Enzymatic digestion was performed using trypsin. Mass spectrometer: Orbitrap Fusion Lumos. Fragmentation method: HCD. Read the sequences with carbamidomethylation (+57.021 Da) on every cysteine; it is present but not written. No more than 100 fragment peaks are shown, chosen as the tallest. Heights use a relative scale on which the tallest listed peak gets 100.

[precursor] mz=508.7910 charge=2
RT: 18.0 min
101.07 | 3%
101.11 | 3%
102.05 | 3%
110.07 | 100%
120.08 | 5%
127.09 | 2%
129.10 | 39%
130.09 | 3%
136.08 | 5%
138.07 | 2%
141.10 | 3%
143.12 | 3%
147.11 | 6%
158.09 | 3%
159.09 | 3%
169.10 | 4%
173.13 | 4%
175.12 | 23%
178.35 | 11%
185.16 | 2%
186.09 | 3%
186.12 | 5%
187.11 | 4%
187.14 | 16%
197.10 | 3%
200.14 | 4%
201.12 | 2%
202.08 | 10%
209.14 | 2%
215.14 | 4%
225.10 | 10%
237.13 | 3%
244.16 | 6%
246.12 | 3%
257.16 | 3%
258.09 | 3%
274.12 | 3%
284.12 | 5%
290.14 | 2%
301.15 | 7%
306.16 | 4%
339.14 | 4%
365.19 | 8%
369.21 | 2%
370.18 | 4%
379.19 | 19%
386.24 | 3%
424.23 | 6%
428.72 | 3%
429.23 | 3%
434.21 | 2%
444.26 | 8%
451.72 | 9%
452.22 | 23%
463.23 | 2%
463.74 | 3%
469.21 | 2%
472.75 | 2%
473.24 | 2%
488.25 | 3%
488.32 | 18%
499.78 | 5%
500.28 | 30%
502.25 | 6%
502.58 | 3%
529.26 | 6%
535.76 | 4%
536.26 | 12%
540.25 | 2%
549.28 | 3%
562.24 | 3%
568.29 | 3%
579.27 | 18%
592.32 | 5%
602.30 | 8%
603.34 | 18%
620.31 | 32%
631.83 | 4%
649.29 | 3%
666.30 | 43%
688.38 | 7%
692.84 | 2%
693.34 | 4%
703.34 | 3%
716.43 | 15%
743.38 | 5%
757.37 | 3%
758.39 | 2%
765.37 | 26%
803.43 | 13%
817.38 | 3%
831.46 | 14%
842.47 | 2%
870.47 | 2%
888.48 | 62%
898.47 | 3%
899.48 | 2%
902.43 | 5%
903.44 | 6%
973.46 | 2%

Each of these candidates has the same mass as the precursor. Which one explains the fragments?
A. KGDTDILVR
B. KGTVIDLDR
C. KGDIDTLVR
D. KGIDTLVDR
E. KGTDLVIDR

C, which is KGDIDTLVR.

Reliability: confident, 99%
Annotation: a1 = 101.11, y1-NH3 = 158.09, b2-NH3 = 169.10, y1 = 175.12, b2 = 186.12, y2-NH3 = 257.16, b3-NH3 = 284.12, b3 = 301.15, y4 = 488.32, precursor-H2O²⁺ = 499.78, precursor-NH3²⁺ = 500.28, b5 = 529.26, y5 = 603.34, y6 = 716.43, y7 = 831.46, b8 = 842.47, y8-H2O = 870.47, y8 = 888.48
Looks chimeric with: HSNIPAHVSPCFR [z=3] - b2 = 225.10, b3 = 339.14, b4 = 452.22, b5 = 549.28, y4 = 579.27, b6 = 620.31, y5 = 666.30, b7 = 757.37, y6 = 765.37, y7 = 902.43, y8 = 973.46